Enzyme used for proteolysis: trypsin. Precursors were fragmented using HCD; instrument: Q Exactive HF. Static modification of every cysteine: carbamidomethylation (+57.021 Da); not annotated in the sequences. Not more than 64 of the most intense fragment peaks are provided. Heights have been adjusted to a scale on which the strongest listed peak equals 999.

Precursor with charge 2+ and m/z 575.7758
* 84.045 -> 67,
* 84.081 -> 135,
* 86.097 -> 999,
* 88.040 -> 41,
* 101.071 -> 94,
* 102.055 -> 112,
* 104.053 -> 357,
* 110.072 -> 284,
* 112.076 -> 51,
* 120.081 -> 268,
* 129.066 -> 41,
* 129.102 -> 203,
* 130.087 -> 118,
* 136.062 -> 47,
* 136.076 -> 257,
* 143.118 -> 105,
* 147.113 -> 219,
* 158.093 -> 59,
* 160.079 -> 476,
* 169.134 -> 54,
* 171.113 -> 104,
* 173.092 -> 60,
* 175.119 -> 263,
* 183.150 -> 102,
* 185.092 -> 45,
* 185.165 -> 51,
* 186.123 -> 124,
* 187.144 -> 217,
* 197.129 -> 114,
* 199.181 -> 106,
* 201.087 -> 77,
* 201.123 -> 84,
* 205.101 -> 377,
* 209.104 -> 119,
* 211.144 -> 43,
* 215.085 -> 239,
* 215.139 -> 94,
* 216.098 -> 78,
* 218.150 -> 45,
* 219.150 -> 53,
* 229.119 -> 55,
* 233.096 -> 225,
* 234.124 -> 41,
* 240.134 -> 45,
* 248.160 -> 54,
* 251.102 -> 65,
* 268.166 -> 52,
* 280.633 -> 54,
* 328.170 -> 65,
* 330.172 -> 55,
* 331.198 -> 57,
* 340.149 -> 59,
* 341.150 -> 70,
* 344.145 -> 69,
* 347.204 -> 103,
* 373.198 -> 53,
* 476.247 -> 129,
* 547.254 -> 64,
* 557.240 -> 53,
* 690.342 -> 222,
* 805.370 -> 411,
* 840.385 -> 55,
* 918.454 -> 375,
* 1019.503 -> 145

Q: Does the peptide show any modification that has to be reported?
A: Negative.

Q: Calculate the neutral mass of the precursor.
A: It comes to 1149.537 Da, via (m/z − 1.00728) × 2.

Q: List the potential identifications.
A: MTLDDVETAR 0.99

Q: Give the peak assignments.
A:
imm E-H2O	84.05
imm L/I	86.10
imm D	88.04
imm E	102.06
imm M	104.05
y1-NH3	158.09
internal-TA	173.09
y1	175.12
internal-TL-CO	187.14
internal-TL-H2O	197.13
internal-LD-CO	201.12
a2	205.10
b2-H2O	215.09
internal-TL	215.14
internal-LD	229.12
b2	233.10
b3-H2O	328.17
internal-LDD	344.15
y3	347.20
y4	476.25
y6	690.34
y7	805.37
y8	918.45
y9	1019.50